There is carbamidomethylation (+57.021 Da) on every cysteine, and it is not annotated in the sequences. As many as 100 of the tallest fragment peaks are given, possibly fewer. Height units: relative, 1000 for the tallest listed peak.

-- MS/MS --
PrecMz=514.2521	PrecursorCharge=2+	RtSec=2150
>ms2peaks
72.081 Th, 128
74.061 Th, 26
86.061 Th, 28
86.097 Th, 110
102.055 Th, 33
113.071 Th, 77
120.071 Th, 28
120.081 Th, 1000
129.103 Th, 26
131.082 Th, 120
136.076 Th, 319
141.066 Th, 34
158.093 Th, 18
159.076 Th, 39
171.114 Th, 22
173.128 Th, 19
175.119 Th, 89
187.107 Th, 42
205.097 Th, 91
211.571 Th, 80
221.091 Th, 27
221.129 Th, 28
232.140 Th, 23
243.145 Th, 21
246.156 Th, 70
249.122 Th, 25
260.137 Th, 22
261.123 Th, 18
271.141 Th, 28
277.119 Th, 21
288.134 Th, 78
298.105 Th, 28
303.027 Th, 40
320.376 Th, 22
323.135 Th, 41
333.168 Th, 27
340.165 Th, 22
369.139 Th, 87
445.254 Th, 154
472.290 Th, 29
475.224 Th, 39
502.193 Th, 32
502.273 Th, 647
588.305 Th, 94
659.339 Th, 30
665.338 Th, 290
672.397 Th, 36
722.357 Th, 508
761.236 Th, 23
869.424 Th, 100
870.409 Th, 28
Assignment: GTFGYGGGVGR (very high, 99%)
Modifications: none | Formula: C45H66N14O14 | Monoisotopic mass: 1026.4883 Da | Matched intensity: 77% | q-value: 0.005 | Observed mass: 1026.490 Da | Order taken from the database: G1-T2, G7-V9
Marked peaks:
72.081  imm(V)
74.061  imm(T)
120.081  imm(F)
131.082  a2
136.076  imm(Y)
141.066  b2-18
158.093  y1-17
159.076  b2
175.119  y1
205.097  internal FG
221.091  internal GY
221.129  internal TF-28
232.140  y2
249.122  internal TF
271.141  internal GGGV
288.134  b3-18
333.168  y7(2+)
445.254  y5
502.273  y6
665.338  y7
722.357  y8
869.424  y9

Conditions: Cleaved with trypsin. Acquisition: HCD on Q Exactive.